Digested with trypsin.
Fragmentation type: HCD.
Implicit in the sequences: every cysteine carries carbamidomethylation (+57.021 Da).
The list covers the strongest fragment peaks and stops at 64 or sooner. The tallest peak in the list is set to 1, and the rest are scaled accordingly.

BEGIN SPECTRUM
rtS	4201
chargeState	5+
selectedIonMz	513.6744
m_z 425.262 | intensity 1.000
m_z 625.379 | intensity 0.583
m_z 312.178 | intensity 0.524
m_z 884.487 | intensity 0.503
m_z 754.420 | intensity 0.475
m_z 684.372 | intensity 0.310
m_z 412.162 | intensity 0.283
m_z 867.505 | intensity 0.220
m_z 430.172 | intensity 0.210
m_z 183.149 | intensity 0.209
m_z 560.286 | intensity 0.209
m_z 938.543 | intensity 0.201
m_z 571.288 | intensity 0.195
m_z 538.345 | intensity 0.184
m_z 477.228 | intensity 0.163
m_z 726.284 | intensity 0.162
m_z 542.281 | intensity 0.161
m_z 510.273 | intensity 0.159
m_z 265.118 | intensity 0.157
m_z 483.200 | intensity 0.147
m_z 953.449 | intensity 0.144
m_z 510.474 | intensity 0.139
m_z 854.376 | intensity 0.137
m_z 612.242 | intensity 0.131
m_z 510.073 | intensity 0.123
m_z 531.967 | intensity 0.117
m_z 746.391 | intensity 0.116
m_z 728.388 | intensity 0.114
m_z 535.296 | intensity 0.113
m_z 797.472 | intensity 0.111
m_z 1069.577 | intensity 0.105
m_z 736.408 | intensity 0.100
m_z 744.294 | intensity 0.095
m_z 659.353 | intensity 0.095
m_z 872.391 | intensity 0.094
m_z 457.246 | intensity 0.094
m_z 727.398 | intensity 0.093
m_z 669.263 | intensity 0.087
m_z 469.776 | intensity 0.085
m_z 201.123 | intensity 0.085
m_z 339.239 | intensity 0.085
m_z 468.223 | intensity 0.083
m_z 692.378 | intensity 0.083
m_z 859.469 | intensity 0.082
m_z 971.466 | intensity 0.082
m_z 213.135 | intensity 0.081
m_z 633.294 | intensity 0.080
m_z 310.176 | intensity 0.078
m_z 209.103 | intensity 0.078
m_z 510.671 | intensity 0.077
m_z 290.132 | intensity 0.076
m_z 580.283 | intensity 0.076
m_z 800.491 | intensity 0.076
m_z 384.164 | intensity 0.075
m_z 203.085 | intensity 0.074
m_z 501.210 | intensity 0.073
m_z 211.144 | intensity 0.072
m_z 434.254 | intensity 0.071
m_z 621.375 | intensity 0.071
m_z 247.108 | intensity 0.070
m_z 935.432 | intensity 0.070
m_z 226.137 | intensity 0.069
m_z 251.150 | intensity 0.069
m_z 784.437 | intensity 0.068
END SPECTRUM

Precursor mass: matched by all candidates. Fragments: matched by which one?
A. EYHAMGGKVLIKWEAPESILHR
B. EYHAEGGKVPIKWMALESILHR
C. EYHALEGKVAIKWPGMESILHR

B = EYHAEGGKVPIKWMALESILHR. b and y ions matched: 9 for A, 19 for B and 8 for C.

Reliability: near certain
Ions assigned: 183.15 int PI-CO, 201.12 int SI, 203.09 int MA, 209.10 int HA, 211.14 int PI, 213.14 y3²⁺, 251.15 int LH, 265.12 a2, 312.18 y2, 339.24 int PIK, 412.16 b3-H2O, 425.26 y3, 430.17 b3, 434.25 y7²⁺, 469.78 y8²⁺, 477.23 b9-H2O²⁺, 483.20 b4-H2O, 501.21 b4, 510.07 precursor-H2O⁵⁺, 510.27 precursor-NH3⁵⁺, 510.47 precursor-NH3⁵⁺+i, 510.67 precursor-NH3⁵⁺+2i, 531.97 y13³⁺, 535.30 y9²⁺, 538.35 y4, 612.24 b5-H2O, 625.38 y5, 669.26 b6-H2O, 692.38 y11²⁺, 726.28 b7-H2O, 727.40 int PIKWMA, 736.41 y6-H2O, 744.29 b7, 754.42 y6, 854.38 b8-H2O, 867.51 y7, 872.39 b8, 938.54 y8, 953.45 b9-H2O, 971.47 b9, 1069.58 y9